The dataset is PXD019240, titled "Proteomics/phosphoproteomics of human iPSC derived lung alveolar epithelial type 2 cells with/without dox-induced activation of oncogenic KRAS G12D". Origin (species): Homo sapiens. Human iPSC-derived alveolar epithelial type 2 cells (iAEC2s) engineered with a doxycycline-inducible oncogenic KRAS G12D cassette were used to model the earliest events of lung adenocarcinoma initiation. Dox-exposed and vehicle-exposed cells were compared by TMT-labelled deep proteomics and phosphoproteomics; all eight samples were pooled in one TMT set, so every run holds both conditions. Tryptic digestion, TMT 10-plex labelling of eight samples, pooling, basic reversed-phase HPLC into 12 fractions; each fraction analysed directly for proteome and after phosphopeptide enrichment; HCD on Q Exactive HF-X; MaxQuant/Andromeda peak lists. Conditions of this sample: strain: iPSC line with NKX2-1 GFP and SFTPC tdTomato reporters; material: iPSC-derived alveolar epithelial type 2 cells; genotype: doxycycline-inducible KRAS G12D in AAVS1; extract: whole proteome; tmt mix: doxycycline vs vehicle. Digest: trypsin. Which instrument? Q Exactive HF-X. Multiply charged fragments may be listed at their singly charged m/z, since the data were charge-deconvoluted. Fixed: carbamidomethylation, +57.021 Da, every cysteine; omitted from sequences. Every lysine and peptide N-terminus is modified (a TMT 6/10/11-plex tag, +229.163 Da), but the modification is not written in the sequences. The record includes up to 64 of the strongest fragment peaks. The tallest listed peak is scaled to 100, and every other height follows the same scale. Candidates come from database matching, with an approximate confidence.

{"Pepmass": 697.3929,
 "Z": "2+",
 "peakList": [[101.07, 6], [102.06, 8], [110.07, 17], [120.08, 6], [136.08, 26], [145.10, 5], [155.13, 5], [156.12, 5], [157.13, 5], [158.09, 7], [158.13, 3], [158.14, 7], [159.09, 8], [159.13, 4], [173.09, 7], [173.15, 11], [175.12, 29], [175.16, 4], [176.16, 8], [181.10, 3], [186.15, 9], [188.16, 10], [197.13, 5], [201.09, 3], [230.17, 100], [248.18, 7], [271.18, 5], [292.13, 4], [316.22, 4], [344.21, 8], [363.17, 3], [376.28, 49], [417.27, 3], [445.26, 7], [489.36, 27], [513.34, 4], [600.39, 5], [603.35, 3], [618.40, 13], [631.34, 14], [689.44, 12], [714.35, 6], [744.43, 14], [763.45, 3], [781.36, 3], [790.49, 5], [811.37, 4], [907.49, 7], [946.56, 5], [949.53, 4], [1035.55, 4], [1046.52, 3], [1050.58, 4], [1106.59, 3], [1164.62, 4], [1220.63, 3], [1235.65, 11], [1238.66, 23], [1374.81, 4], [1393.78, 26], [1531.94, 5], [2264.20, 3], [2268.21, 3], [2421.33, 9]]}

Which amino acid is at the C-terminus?
Arginine, R.

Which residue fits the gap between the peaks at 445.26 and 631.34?
The gap amounts to 186.08; the matching residue is tryptophan (W) at residue mass 186.08.

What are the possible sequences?
NTWLYQALR
Confidence: 99%
Other possibilities: -

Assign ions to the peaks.
101.07 Imm-Q; 136.08 Imm-Y; 158.09 y1-NH3; 159.09 Imm-W; 175.12 y1; 230.17 whole tag; 271.18 y2-NH3; 316.22 a1; 344.21 b1; 363.17 int(YQA); 417.27 a2; 445.26 b2; 603.35 a3; 631.34 b3; 744.43 b4; 763.45 y6; 907.49 b5; 949.53 y7; 1035.55 b6; 1050.58 y8; 1106.59 b7; 1393.78 p

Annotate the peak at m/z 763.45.
The ion y6 gives the peak at m/z 763.45; it corresponds to the last 6 residues (LYQALR), charge 1+.

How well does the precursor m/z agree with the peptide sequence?
Compared with the calculated m/z (697.3931), the error amounts to -0.3 ppm.

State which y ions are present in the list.
y1, y6, y7 and y8.

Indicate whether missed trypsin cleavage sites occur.
The peptide contains none.